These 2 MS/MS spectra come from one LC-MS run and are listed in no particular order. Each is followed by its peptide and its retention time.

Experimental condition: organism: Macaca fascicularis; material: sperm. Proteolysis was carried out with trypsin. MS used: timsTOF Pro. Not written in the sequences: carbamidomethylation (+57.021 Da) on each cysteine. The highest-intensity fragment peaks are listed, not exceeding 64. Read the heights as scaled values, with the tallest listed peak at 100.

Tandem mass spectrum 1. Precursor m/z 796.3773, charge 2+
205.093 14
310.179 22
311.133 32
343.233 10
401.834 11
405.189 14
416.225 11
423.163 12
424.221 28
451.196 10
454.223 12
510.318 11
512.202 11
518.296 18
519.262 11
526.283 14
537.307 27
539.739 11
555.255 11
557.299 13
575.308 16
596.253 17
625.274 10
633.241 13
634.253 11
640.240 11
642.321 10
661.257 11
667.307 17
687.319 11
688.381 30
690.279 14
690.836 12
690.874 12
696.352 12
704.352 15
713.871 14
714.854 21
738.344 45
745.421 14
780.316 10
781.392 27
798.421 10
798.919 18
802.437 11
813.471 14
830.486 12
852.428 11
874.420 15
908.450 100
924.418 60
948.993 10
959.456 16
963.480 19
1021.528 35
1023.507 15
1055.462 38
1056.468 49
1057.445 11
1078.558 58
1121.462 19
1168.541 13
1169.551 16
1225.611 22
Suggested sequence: YFLLMQYDELEK (98%)
Explained peaks: 311.133: b2; 423.163: int MQY; 424.221: b3; 537.307: b4; 714.854: y11²⁺; 924.418: y7; 959.456: b7; 1055.462: y8; 1056.468: b8-H2O; 1057.445: b8-NH3; 1168.541: y9; 1169.551: y9+i
tR = 64.4 min

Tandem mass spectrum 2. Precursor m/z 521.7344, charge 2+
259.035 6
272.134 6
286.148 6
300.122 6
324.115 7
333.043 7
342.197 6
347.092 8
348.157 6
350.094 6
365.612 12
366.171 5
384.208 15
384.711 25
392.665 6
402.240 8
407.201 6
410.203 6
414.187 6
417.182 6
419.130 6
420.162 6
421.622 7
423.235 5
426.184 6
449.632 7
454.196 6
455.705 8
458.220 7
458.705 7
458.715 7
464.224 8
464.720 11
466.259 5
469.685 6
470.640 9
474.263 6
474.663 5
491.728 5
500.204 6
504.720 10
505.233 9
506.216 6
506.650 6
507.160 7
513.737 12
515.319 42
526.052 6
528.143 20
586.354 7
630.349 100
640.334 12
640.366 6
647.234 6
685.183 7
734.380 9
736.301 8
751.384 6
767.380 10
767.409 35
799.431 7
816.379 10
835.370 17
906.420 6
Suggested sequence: DCHDLLNR (99%)
Explained peaks: 272.134: y2-NH3; 342.197: int DLL; 366.171: int HDL; 384.208: y6²⁺; 402.240: y3; 455.705: y7-NH3²⁺; 464.224: y7²⁺; 515.319: y4; 528.143: b4; 630.349: y5; 736.301: b6-H2O; 767.409: y6
tR = 8.9 min